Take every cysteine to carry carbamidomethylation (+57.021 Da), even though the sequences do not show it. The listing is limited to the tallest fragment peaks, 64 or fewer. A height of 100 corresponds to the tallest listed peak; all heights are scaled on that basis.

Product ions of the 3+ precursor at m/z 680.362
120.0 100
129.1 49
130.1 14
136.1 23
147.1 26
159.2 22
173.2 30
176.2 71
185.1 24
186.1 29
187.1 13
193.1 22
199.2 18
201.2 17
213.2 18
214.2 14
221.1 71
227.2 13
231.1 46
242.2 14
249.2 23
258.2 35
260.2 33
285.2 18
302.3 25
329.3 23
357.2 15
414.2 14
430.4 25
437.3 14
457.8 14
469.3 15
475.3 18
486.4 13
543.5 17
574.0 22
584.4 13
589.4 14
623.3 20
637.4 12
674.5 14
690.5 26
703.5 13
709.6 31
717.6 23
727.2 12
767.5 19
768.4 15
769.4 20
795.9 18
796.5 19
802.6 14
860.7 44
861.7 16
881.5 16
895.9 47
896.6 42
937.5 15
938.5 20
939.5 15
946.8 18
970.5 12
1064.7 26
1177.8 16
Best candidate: FTAEGVQEIDYKDIAVLK
Conf.: almost certain
Elemental formula: C93H147N21O30; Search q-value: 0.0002
Peak assignments:
120.0 100 F immonium
129.1 49 y1-H2O
130.1 14 n/a
136.1 23 Y immonium
147.1 26 y1
159.2 22 n/a
173.2 30 n/a
176.2 71 n/a
185.1 24 n/a
186.1 29 n/a
187.1 13 n/a
193.1 22 n/a
199.2 18 n/a
201.2 17 n/a
213.2 18 n/a
214.2 14 n/a
221.1 71 a2
227.2 13 n/a
231.1 46 b2-H2O
242.2 14 y2-H2O
249.2 23 b2
258.2 35 n/a
260.2 33 y2
285.2 18 n/a
302.3 25 n/a
329.3 23 n/a
357.2 15 n/a
414.2 14 n/a
430.4 25 y4
437.3 14 n/a
457.8 14 n/a
469.3 15 n/a
475.3 18 y8++
486.4 13 n/a
543.5 17 y5
574.0 22 n/a
584.4 13 n/a
589.4 14 y10++
623.3 20 n/a
637.4 12 n/a
674.5 14 precursor-H2O+++
690.5 26 n/a
703.5 13 n/a
709.6 31 n/a
717.6 23 n/a
727.2 12 n/a
767.5 19 y13++
768.4 15 n/a
769.4 20 n/a
795.9 18 y14++
796.5 19 n/a
802.6 14 n/a
860.7 44 y15++
861.7 16 n/a
881.5 16 b16-H2O++
895.9 47 y16++
896.6 42 n/a
937.5 15 n/a
938.5 20 n/a
939.5 15 n/a
946.8 18 y17++ or b17++
970.5 12 n/a
1064.7 26 y9
1177.8 16 y10

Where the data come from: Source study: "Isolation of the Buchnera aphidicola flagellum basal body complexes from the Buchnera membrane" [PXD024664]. The sample was taken from Buchnera aphidicola str. APS (Acyrthosiphon pisum). Peptides were generated by digestion with trypsin. MS/MS acquired on Orbitrap Fusion. Fragment m/z values are accurate only to about 0.5.